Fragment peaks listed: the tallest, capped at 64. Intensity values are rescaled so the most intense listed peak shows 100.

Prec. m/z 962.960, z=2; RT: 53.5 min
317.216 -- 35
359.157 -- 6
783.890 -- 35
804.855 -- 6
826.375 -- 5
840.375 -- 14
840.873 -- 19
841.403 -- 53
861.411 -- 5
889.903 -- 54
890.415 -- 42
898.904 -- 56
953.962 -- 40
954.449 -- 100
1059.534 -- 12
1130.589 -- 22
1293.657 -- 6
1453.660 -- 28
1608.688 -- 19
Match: KDDIC(+57.02)YATQNRQDAVK (confidence 0.99)
Modified residues: carbamidomethylation on C5
Molecular formula: C79H129N25O29S
Theoretical neutral mass: 1923.9109 Da
Backbone bonds with an ion: 10 of 15
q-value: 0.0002
Protein's organism: Pseudomonas putida
Marked peaks: 954.45 = prec-NH3^2+, 898.90 = y15^2+, 889.90 = b15^2+, 841.40 = y14^2+, 890.42 = y15-NH3^2+, 953.96 = prec-H2O^2+, 783.89 = y13^2+, 317.22 = y3, 1453.66 = y12, 1130.59 = y10, 1608.69 = b13, 840.87 = b14^2+ M+1, 840.38 = b14^2+, 1059.53 = y9, 804.86 = b13^2+, 359.16 = b3, 1293.66 = y11

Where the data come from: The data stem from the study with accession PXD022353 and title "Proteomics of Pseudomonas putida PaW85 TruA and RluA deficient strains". The origin of the sample is Pseudomonas putida KT2440. Sample conditions: strain: PaW85 (KT2440 isogenic); material: whole cells; genotype: rluA deletion; medium: M9 glucose + casamino acids; time: mid-log phase. Cleavage enzyme: trypsin. The mass spectrometer was LTQ Orbitrap XL.